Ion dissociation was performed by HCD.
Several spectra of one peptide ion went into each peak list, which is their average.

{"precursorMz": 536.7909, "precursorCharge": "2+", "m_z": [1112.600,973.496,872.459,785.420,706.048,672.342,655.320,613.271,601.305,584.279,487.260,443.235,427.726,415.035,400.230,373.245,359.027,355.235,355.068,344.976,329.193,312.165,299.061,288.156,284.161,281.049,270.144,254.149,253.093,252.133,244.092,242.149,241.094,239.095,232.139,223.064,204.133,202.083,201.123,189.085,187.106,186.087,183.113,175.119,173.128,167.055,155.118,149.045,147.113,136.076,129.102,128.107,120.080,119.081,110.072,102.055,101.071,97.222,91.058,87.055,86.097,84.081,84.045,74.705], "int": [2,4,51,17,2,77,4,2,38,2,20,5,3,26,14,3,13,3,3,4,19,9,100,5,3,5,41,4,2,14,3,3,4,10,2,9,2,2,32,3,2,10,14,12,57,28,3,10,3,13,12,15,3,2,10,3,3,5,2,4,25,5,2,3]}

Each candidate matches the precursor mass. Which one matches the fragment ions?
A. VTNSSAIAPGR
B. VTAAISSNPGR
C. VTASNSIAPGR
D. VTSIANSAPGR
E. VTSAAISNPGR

D, namely VTSIANSAPGR. Count of matched b and y ions: 8 for A, 8 for B, 8 for C, 12 for D and 10 for E.

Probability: 0.99
Labelled peaks: 86.097 is L/I immonium, 87.055 is N immonium, 173.128 is a2, 175.119 is y1, 183.113 is b2-H2O, 186.087 is int(AN), 189.085 is int(TS), 201.123 is b2, 202.083 is int(NS), 232.139 is y2, 270.144 is b3-H2O, 288.156 is b3, 312.165 is y3-NH3, 329.193 is y3, 400.230 is y4, 427.726 is y9-H2O²⁺, 487.260 is y5, 584.279 is y6-NH3, 601.305 is y6, 672.342 is y7, 785.420 is y8, 872.459 is y9, 973.496 is y10